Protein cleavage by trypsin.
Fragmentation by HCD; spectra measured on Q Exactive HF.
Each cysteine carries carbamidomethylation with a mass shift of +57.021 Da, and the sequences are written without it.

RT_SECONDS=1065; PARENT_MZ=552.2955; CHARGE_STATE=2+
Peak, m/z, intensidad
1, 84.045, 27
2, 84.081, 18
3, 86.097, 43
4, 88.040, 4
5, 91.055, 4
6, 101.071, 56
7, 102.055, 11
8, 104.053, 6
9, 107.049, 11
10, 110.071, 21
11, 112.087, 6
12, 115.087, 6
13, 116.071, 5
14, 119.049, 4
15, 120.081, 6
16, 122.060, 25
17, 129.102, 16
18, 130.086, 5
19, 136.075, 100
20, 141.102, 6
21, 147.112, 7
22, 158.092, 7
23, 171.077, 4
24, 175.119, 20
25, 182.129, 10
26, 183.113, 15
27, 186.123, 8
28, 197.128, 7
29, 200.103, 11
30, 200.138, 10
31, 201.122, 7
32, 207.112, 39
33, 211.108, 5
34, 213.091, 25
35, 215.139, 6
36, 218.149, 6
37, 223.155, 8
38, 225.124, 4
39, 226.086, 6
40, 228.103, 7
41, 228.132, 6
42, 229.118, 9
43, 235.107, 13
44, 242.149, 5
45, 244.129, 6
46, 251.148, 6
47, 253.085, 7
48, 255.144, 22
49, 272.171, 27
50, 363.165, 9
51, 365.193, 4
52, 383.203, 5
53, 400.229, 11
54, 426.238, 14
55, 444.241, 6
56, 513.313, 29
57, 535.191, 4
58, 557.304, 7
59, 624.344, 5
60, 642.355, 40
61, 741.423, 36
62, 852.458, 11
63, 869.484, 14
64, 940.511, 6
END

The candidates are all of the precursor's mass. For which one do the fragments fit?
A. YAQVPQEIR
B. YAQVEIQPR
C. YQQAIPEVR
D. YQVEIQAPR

Candidate B. Matching the b and y ions to the spectrum gives 7 for A, 10 for B, 2 for C and 3 for D.

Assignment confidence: confident
Fragment assignments: 136.08: Imm-Y; 101.07: Imm-Q; 86.10: Imm-L/I; 642.36: y5; 207.11: a2; 741.42: y6; 513.31: y4; 272.17: y2; 84.05: Imm-E-H2O; 255.14: y2-NH3; 175.12: y1; 869.48: y7; 426.24: y7-H2O^2; 235.11: b2; 200.10: internal AQ; 102.06: Imm-E; 400.23: y3; 852.46: y7-NH3; 200.14: internal QV-CO; 363.17: b3; 229.12: internal VE; 158.09: y1-NH3; 201.12: internal VE-CO; 940.51: y8; 112.09: Imm-R-NH3; 228.13: internal QV; 383.20: y3-NH3; 624.34: y5-H2O; 242.15: internal IQ; 211.11: internal VE-H2O